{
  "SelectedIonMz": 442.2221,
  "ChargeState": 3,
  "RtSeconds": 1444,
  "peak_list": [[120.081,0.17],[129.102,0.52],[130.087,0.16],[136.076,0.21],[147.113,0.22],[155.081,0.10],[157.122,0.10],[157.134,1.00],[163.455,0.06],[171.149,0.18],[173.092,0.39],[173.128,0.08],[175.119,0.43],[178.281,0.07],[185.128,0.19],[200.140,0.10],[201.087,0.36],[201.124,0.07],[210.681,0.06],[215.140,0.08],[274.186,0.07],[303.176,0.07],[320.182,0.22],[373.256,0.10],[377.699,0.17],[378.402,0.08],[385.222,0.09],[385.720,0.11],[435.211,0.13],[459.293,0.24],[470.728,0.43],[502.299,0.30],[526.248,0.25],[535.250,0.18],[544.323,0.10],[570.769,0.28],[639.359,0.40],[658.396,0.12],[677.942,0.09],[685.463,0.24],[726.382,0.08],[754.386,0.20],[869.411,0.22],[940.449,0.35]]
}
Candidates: {"AIAEADDHEVVR": "confident, 99%"}
Modifications: none
Chemical formula: C55H89N17O21
Calculated monoisotopic mass: 1323.6419 Da
Error: +1.9 ppm
Explained intensity: 60%
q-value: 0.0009
Precursor neutral mass: 1323.644 Da
Labelled peaks: a2 = 157.134; internal AE-CO = 173.092; y1 = 175.119; b2 = 185.128; internal AE = 201.087; y2 = 274.186; y5 2+ = 320.182; y3 = 373.256; y6 2+ = 377.699; y7 2+ = 435.211; y8 2+ = 470.728; y4 = 502.299; y9 2+ = 535.250; y10 2+ = 570.769; y5 = 639.359; y6 = 754.386; y7 = 869.411; y8 = 940.449

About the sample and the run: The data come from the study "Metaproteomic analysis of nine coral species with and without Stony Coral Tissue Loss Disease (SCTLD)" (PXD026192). Conditions of this sample: organism: Pseudodiploria clivosa; material: coral nubbin (tissue with skeleton). Digestion enzyme: trypsin. Instrument | Orbitrap Fusion Lumos.